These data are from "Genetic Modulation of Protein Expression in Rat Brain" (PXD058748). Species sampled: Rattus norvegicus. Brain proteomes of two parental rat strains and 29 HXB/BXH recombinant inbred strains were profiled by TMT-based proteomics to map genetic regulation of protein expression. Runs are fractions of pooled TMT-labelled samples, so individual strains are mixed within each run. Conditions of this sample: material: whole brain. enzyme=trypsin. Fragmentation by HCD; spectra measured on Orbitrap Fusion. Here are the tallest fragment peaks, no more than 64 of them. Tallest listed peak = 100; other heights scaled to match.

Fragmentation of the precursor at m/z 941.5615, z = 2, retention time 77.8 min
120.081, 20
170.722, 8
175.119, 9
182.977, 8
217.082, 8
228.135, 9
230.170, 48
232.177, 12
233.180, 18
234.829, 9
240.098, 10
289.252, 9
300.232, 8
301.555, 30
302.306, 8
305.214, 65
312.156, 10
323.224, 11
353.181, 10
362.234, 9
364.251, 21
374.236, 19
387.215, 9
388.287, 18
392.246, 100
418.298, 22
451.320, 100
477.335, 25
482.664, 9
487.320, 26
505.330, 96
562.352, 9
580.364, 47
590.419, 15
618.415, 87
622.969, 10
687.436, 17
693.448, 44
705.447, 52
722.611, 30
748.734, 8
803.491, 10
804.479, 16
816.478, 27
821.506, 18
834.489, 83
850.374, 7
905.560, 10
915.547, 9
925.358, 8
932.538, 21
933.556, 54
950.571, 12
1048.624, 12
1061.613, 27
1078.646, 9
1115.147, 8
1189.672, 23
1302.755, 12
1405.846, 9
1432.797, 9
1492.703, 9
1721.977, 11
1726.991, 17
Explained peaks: 451.320 y1, 580.364 y2, 693.448 y3, 821.506 y4, 1048.624 y6, 392.246 b1, 505.330 b2, 618.415 b3, 705.447 b4, 834.489 b5, 933.556 b6, 1061.613 b7, 1189.672 b8, 1302.755 b9, 562.352 y2-H2O, 803.491 y4-H2O, 804.479 y4-NH3, 487.320 b2-H2O, 687.436 b4-H2O, 816.478 b5-H2O, 915.547 b6-H2O, 364.251 a1, 477.335 a2, 590.419 a3, 905.560 a6, 217.082 int SE, 228.135 int VQ, 305.214 cleaved tag
Rank 1: [TMTpro]-SLLSEVQQLEK[TMTpro]
Estimated probability: 99%
Close rivals: -
Formula: C71[13C]14H146N16[15N]4O26
Share of listed intensity explained: 68%
Protein: DNA repair protein XRCC4 (Xrcc4, A0A8I5Y5Z6)
Residues: 212-222
Precursor neutral mass: 1881.108 Da